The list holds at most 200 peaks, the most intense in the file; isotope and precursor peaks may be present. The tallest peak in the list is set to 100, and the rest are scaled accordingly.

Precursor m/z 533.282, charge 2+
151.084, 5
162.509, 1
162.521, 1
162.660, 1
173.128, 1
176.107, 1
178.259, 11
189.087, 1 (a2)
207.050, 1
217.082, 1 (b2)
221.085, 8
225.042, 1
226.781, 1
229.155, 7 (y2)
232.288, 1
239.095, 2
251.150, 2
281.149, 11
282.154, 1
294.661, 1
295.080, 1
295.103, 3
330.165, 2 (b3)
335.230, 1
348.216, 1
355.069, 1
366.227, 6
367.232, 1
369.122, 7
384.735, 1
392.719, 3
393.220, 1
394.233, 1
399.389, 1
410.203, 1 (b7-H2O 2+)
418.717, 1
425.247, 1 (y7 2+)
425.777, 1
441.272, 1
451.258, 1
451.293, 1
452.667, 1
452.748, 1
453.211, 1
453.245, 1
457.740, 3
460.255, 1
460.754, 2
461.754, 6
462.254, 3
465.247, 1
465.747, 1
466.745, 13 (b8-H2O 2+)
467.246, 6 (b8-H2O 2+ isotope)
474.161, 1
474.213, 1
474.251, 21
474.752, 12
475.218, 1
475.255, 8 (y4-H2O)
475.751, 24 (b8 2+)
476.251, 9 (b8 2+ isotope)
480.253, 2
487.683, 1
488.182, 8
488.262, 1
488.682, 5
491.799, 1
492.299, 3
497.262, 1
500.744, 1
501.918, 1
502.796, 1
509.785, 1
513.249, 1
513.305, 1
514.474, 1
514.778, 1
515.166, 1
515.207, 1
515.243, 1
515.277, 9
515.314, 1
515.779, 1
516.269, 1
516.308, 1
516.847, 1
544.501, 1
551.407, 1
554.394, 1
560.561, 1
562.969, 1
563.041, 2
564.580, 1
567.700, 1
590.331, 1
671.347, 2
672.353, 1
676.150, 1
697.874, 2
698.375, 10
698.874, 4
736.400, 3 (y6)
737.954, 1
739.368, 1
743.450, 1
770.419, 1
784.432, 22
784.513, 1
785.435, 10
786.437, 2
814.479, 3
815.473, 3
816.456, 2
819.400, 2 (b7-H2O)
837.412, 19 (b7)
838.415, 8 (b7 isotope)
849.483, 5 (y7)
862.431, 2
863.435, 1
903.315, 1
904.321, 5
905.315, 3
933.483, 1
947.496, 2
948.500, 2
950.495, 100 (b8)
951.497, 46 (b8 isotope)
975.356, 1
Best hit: SELSRTYLP
Match confidence: high
Molecular formula: C47H76N12O16; Intensity explained: 49%; Backbone bonds with an ion: 4 of 8; Measured neutral mass: 1064.549 Da; Order not fixed by the main ion series: S1-E2, S4-Y7

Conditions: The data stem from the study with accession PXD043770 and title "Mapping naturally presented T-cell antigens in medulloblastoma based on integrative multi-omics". The biological material was derived from Homo sapiens. The sample: material: brain tumor tissue; clinical group: medulloblastoma; extract: HLA class I immunoprecipitation (W6/32). The spectra come from peptides that were not subjected to protease digestion. Instrument and fragmentation method: Orbitrap Fusion Lumos, CID.